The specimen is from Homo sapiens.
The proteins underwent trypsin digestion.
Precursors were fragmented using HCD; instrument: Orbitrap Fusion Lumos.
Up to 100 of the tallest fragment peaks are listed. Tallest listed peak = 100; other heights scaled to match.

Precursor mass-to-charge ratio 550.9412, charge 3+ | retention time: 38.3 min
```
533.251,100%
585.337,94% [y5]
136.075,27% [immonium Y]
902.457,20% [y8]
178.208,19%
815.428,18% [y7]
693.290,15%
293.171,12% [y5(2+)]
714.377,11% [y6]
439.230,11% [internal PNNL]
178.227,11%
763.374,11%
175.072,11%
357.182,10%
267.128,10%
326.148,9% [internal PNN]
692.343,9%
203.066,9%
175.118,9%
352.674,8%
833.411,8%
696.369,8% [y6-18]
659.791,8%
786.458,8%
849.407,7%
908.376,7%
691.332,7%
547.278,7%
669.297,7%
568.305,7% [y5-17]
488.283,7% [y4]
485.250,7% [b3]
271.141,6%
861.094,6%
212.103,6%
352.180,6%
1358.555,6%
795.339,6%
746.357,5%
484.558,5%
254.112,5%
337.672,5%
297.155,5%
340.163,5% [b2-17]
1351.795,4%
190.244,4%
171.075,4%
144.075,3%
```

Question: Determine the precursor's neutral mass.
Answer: In daltons, 1649.802, from (m/z − 1.00728) × 3.

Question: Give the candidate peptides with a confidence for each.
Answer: NK[GG]QTYSTEPNNLK (high, 99%)

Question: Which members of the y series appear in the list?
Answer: y4, y5, y6, y7 and y8.

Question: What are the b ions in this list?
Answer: b3.

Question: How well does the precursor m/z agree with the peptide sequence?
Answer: m/z calculated: 550.9409. Resulting error: +0.5 ppm.